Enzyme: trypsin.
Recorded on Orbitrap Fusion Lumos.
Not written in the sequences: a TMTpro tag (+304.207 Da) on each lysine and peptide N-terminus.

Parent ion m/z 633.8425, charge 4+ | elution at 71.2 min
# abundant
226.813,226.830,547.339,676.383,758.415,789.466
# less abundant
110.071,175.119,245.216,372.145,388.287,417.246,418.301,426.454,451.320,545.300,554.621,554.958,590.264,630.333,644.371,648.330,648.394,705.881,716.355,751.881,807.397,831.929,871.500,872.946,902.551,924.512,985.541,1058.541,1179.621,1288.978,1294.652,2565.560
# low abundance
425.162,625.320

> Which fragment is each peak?
m/z 175.119: y(1) +R
m/z 417.246: y(3) +LE
m/z 545.300: y(4) +Q
m/z 644.371: y(5) +V
m/z 758.415: y(6) +N
m/z 871.500: y(7) +L
m/z 985.541: y(8) +N
m/z 1179.621: y(10) +GH
m/z 1294.652: y(11) +D
m/z 716.355: y(12)++ +H
m/z 751.881: y(13)++ +A
m/z 418.301: b(1) +L
m/z 547.339: b(2) +E
m/z 676.383: b(3) +E
m/z 789.466: b(4) +I
m/z 902.551: b(5) +I
m/z 705.881: b(10)++
m/z 554.621: b(12)+++ +HN
m/z 630.333: b(14)+++ +LN
m/z 807.397: y(14)-NH3++
m/z 648.394: a(3)
m/z 110.071: immonium H
m/z 554.958: b(12)+++ M+1

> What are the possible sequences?
#1 LEEIIQAHDGHNLNVQLER (99%)